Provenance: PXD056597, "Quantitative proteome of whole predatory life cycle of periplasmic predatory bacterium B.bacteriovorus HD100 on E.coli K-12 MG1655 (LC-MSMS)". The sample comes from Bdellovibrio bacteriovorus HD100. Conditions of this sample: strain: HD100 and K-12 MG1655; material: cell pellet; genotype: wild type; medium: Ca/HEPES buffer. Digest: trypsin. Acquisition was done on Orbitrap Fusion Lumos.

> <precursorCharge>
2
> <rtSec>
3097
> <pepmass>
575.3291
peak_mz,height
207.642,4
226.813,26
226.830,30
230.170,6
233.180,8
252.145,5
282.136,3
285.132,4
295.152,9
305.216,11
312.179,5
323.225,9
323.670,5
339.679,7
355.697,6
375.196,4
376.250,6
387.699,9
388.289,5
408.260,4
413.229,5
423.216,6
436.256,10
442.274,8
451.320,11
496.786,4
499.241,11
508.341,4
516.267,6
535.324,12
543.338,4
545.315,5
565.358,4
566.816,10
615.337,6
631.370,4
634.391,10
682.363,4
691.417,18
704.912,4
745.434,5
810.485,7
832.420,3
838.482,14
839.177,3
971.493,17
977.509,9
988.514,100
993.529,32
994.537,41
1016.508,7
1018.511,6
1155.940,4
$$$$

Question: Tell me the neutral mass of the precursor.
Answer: By the relation M = (m/z − 1.00728) × 2, M is 1148.644 Da.

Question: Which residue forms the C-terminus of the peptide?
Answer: Arginine (R).

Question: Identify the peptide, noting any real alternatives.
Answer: (+304.21)-MVVGFHR
Certainty: 0.99
Other possibilities: -

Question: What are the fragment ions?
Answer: y2-NH3 = 295.152, cleaved tag = 305.216, y2 = 312.179, a1 = 408.260, b1 = 436.256, y4-NH3 = 499.241, y4 = 516.267, b2 = 535.324, precursor-NH3^2 = 566.816, y5 = 615.337, b3 = 634.391, b4 = 691.417, a5 = 810.485, b5 = 838.482

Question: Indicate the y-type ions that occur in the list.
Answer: y2, y4 and y5.

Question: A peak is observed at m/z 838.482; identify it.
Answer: The ion observed at m/z 838.482 is b5. It represents the first 5 residues (MVVGF), charge 1+.

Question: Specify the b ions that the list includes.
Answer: b1, b2, b3, b4 and b5.